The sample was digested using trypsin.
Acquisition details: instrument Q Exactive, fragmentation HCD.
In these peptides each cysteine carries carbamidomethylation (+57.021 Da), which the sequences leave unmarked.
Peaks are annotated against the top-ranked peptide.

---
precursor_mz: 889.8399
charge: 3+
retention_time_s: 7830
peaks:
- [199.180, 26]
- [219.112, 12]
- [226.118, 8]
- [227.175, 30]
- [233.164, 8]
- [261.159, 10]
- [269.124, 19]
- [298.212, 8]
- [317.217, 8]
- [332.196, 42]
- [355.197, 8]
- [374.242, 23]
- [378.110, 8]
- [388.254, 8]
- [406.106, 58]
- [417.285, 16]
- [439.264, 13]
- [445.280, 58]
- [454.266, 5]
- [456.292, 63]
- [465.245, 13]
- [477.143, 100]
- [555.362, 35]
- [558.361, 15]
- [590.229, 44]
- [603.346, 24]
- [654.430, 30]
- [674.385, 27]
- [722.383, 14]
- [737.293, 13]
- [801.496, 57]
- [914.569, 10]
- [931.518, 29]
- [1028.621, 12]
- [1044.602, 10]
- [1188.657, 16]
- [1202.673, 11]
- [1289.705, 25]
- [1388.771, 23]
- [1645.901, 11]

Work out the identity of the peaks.
456.292	y4+
445.280	b4+
801.496	y7+
332.196	int. IFA
555.362	y5+
654.430	y6+
227.175	b2+
199.180	a2+
1289.705	y11+
1388.771	y12+
374.242	b3+
269.124	int. PGN
417.285	a4+
1188.657	y10+
558.361	b5+
465.245	int. PGNPV
439.264	y4-NH3+
1028.621	y9+
219.112	int. FA
1645.901	y15+
261.159	int. IF
914.569	y8+
355.197	int. PVSA
233.164	int. IF-CO
454.266	int. PVSAV

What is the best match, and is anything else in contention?
IIFALPGNPVSAVVTCNLFVVPALR, firm, 99%